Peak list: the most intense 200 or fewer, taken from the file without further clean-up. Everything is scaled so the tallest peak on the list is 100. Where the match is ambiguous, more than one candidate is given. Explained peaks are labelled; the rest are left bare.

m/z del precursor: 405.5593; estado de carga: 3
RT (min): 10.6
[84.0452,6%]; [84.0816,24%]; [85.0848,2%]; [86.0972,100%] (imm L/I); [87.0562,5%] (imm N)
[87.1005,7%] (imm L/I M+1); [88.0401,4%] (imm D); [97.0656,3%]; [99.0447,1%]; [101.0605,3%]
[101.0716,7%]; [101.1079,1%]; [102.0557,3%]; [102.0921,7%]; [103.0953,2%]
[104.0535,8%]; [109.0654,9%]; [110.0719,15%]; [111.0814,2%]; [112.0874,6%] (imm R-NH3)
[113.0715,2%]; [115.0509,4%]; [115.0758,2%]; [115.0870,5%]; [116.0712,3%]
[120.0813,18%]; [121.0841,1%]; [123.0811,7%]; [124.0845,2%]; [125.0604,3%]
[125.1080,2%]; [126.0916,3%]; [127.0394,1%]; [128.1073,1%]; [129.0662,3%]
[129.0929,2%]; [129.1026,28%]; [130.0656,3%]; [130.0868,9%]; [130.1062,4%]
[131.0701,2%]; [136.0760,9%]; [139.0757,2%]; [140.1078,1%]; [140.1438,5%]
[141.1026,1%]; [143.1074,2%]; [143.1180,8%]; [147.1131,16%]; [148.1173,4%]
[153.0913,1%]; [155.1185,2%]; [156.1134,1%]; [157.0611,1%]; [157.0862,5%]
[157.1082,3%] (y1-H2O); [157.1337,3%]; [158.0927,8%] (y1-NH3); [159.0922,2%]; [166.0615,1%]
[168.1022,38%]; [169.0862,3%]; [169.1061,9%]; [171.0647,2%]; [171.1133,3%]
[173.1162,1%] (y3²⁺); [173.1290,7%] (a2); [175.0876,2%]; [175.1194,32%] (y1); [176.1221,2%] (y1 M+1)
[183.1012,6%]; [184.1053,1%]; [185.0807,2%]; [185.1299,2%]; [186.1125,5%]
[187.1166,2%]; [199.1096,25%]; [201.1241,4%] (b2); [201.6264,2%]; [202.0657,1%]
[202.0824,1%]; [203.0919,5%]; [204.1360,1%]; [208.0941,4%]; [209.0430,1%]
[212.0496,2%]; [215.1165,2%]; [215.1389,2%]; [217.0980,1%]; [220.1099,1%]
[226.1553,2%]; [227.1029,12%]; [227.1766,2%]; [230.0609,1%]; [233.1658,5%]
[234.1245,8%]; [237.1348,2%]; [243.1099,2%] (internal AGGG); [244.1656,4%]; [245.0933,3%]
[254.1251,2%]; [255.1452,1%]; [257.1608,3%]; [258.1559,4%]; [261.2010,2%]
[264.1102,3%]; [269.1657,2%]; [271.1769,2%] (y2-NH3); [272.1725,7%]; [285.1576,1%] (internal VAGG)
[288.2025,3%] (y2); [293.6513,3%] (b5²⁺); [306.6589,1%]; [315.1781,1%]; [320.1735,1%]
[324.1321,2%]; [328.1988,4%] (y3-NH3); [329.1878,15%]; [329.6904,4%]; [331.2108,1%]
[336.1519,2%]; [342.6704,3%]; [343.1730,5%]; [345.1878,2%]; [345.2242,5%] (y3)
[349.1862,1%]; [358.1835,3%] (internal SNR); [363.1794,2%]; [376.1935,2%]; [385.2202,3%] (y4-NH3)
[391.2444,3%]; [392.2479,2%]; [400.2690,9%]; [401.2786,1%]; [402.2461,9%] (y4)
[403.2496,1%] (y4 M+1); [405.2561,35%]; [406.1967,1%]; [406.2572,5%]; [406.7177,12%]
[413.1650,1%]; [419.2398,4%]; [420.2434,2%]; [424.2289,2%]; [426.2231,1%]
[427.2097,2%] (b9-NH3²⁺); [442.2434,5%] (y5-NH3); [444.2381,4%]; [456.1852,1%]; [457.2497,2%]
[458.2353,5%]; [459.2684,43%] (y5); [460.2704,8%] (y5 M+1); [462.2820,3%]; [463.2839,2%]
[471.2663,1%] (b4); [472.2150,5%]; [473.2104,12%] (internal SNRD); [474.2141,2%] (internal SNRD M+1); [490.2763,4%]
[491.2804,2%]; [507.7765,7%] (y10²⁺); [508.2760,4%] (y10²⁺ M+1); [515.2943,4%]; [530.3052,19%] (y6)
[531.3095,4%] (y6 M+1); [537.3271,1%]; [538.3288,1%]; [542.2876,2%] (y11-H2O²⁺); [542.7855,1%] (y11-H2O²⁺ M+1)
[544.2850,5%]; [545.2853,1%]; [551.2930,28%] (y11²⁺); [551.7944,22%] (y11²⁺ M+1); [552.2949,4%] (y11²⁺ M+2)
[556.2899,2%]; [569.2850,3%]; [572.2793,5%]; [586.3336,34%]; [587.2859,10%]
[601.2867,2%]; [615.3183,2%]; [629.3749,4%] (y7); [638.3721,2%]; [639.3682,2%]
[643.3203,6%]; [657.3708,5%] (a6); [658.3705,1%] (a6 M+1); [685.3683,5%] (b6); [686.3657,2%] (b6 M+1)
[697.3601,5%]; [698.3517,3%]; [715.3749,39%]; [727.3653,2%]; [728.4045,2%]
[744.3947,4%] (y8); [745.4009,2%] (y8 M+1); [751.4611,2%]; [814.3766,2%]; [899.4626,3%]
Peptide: LSNRDVAGGGLR
Assignment confidence: almost certain
Other possibilities: none found
Monoisotopic mass: 1213.6527 Da
Mass error: +2.7 ppm
Intensity explained: 35%
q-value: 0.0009
Cleavage: one end was not made by the enzyme
Residues whose order the peaks leave open: N3-R4

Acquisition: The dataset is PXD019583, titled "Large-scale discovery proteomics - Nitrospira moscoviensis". The sample is from Nitrospira moscoviensis. Sample details: strain: M-1; genome: NZ_CP011801.1; material: cells; medium: NOB mineral salts medium with nitrite; setting: membrane bioreactor, steady state; extract: membrane protein fraction (DDM solubilised). Digestion enzyme: trypsin. Data acquired on Q Exactive.